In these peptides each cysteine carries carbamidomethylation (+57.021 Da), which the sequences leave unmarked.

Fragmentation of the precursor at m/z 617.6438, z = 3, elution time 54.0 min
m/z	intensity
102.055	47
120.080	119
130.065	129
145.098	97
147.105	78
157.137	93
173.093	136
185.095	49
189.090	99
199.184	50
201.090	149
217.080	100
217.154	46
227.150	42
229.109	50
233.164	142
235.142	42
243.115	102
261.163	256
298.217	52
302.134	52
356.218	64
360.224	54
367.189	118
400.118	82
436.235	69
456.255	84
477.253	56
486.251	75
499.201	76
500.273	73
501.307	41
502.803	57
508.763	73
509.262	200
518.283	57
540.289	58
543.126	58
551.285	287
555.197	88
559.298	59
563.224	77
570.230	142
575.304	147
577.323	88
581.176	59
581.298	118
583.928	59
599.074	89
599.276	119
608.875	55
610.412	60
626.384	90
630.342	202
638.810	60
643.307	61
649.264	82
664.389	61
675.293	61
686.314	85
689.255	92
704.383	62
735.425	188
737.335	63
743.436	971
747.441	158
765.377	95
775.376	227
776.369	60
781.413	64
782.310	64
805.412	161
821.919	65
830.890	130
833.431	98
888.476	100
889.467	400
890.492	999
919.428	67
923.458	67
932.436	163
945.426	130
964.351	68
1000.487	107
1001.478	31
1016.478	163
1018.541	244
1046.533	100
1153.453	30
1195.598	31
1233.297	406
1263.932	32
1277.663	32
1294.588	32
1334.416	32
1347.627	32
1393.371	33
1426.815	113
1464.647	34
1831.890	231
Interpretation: TAEALAEFVNTEGGTNVK
Confidence: good
Theoretical neutral mass: 1849.9058 Da
Precursor error: +2.1 ppm
Intensity explained: 11%
Bonds covered: 7 of 17
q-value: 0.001
Observed mass: 1849.910 Da
Residues the ladder does not order: T1-A2, A4-L5, A6-N10, T11-E12, G14-T15, N16-K18
Fragment annotation:
805.412 y(8)
575.304 y(6)
173.093 b(2)
120.080 immonium F
1000.487 y(10)-H2O
1046.533 b(10)
145.098 a(2)
486.251 b(5)
500.273 y(5)-H2O
638.810 y(12)-H2O(2+)
518.283 y(5)
360.224 y(3)
302.134 b(3)
102.055 immonium E
1001.478 y(10)-NH3

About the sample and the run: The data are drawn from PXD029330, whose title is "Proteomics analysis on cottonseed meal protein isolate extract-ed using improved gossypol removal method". The biological source of the sample is Gossypium hirsutum. The sample: material: cottonseed meal protein isolate; treatment: gossypol removal (phosphoric acid in ethanol). Peptides were produced with trypsin as the protease. Instrument of acquisition: TripleTOF 6600.